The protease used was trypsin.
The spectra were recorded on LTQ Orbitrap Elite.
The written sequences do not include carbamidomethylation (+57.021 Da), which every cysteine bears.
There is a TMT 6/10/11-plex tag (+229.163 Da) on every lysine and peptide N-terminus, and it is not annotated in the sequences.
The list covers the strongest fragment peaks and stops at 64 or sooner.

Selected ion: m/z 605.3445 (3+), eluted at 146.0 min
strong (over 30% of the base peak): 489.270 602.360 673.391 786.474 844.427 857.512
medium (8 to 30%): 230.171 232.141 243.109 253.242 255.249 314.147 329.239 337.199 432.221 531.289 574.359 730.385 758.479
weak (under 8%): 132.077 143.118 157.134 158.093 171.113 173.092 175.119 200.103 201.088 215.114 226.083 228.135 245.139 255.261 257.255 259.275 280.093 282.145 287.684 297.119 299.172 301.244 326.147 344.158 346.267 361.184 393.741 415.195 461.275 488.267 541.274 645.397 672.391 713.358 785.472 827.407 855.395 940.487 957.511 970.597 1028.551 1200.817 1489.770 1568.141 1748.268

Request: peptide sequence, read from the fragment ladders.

The precursor sits at m/z 605.3445 with charge 3+, so the neutral mass is 1813.012 Da.

y ions: C-terminus first, starting mass water plus a proton (19.018):
y1 175.119: +156.101 = R
y2 232.141: +57.022 = G
y3 361.184: +129.043 = E
y4 432.221: +71.037 = A
y5 531.289: +99.068 = V
y7 730.385: +199.096 = possibly A + Q
y8 844.427: +114.042 = N
y9 957.511: +113.084 = L/I
y10 1028.551: +71.040 = A
Beyond the last y ion, up to the whole peptide (MH+): 785.47 = an unassigned stretch

b series read N-terminus first; origin at a proton (1.007):
b1 329.239: +328.232 = V with the terminal +229.16
b2 489.270: +160.031 = C(+57.02)
b3 602.360: +113.090 = L/I
b4 673.391: +71.031 = A
b5 786.474: +113.083 = L/I
b6 857.512: +71.038 = A
b7 970.597: +113.085 = L/I

From these steps alone: VCLALALN[199.096]VAEGR. Read L as L or I.

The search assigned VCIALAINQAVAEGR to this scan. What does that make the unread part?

QA weighs 199.096, for the gap of 199.096.
Total: 1813.008 Da calculated, 1813.012 Da from the precursor.

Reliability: 99%
Explained peaks: 175.119: y1; 232.141: y2; 361.184: y3; 432.221: y4; 531.289: y5; 730.385: y7; 844.427: y8; 957.511: y9; 1028.551: y10; 329.239: b1; 489.270: b2; 602.360: b3; 673.391: b4; 786.474: b5; 857.512: b6; 970.597: b7; 158.093: y1-NH3; 215.114: y2-NH3; 344.158: y3-NH3; 415.195: y4-NH3; 713.358: y7-NH3; 827.407: y8-NH3; 940.487: y9-NH3; 301.244: a1; 461.275: a2; 574.359: a3; 645.397: a4; 758.479: a5; 143.118: int AV-CO; 171.113: int AV; 173.092: int AE-CO; 200.103: int QA; 201.088: int AE; 228.135: int IN; 243.109: int NQ; 299.172: int AIN; 314.147: int NQA; 230.171: intact tag